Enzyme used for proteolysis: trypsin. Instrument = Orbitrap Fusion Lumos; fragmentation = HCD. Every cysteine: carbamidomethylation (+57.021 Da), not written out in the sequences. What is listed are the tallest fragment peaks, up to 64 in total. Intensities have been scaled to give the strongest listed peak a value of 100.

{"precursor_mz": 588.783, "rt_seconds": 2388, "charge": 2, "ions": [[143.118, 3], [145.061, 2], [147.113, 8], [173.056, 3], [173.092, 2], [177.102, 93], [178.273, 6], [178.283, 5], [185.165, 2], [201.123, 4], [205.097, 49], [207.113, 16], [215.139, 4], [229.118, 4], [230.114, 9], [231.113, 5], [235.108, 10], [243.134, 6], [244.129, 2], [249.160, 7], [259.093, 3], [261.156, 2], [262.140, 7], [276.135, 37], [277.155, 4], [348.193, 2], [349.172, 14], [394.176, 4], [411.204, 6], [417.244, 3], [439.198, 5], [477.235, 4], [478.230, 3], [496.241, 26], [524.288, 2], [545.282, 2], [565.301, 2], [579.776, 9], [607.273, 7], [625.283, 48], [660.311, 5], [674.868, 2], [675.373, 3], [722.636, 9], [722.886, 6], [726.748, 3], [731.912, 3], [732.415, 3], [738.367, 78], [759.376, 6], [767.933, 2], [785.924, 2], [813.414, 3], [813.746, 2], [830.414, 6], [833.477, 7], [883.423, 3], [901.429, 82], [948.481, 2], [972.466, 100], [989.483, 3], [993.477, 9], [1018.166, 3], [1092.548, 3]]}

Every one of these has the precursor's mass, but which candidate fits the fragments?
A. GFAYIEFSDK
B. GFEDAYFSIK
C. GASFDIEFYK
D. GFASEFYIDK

Candidate A: GFAYIEFSDK. In terms of matched b and y ions, the counts are 11 for A, 3 for B, 1 for C and 6 for D.

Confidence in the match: confident
Peak labels:
ion	m/z
y1	147.113
a2	177.102
b2	205.097
internal-AY-CO	207.113
internal-IE-CO	215.139
internal-AY	235.108
internal-IE	243.134
y2-H2O	244.129
internal-YI-CO	249.160
y2	262.140
b3	276.135
internal-YI	277.155
internal-AYI	348.193
y3	349.172
a4	411.204
b4	439.198
internal-AYIE	477.235
y4-H2O	478.230
y4	496.241
precursor-H2O^2	579.776
y5-H2O	607.273
y5	625.283
y6	738.367
y7-H2O	883.423
y7	901.429
y8	972.466